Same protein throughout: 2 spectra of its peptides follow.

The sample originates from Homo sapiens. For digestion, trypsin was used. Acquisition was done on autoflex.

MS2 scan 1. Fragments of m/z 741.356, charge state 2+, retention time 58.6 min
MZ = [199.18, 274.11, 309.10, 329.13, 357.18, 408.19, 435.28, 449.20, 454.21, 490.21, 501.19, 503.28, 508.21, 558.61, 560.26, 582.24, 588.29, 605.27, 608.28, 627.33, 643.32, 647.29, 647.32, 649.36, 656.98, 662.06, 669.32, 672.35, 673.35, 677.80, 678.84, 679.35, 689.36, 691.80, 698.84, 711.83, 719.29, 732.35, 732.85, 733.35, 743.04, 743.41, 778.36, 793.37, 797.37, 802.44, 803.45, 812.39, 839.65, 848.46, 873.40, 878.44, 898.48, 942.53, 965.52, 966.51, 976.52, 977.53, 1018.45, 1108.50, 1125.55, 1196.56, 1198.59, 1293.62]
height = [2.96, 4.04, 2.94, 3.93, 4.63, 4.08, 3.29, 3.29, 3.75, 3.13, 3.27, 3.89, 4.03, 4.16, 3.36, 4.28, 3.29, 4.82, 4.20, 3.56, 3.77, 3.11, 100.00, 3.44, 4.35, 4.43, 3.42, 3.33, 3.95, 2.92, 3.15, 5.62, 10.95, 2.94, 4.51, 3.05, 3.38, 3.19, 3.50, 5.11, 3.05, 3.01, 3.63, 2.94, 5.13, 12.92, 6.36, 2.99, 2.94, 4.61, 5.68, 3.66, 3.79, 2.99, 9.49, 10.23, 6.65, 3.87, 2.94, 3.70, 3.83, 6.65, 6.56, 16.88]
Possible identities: {"STPAC[+57.0215]YLWELNK": "very high, 99%"}
Assigned peaks: 503.28 y4; 689.36 y5 +W; 802.44 y6 +L; 965.52 y7 +Y; 1125.55 y8 +C[+57.0215]; 1196.56 y9 +A; 1293.62 y10 +P; 647.32 y10 2+; 357.18 b4; 793.37 b7 +C[+57.0215]YL; 1108.50 b9 +WE; 732.35 prec-H2O 2+; 732.85 prec-NH3 2+; 329.13 int(PAC[+57.0215]); 605.27 int(PAC[+57.0215]YL); 733.35 prec-NH3 2+ iso1

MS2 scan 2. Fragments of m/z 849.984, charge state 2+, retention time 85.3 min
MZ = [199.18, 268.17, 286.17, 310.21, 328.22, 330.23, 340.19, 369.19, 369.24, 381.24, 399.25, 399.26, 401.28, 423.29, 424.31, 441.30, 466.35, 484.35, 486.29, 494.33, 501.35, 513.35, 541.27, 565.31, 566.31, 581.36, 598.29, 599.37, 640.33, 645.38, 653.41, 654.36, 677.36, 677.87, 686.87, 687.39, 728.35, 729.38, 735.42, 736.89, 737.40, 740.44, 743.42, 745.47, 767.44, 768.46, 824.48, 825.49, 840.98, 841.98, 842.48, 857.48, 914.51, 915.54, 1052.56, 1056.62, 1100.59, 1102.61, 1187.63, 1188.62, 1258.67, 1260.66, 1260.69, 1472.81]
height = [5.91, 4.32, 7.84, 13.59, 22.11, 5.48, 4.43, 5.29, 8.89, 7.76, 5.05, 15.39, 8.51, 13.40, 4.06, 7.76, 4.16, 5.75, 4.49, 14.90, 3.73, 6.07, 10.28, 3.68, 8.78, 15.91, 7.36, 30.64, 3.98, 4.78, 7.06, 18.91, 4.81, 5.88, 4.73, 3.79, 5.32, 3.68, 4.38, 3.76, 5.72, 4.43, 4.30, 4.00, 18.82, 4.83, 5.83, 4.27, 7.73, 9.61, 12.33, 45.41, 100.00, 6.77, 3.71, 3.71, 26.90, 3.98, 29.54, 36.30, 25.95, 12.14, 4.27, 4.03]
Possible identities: {"LLTLASWGPEMVLLR": "very high, 99%"}
Assigned peaks: 401.28 y3 +LLR; 857.48 y7; 914.51 y8 +G; 1100.59 y9 +W; 1187.63 y10 +S; 1258.67 y11 +A; 1472.81 y13 +TL; 736.89 y13 2+; 328.22 b3 +LLT; 441.30 b4 +L; 599.37 b6 +AS; 842.48 b8 +WG; 743.42 y6-NH3; 677.36 y12-H2O 2+; 677.87 y12-NH3 2+; 310.21 b3-H2O; 423.29 b4-H2O; 494.33 b5-H2O; 581.36 b6-H2O; 767.44 b7-H2O; 824.48 b8-H2O; 199.18 a2; 840.98 prec-H2O 2+; 737.40 y13 2+ iso1; 1188.62 y10 iso1

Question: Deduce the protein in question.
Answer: Lysosomal alpha-mannosidase (MAN2B1, O00754).

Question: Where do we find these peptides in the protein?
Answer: STPACYLWELNK (354-365), LLTLASWGPEMVLLR (902-916).

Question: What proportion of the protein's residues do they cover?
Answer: Together they cover 27 out of 1011 residues (3%).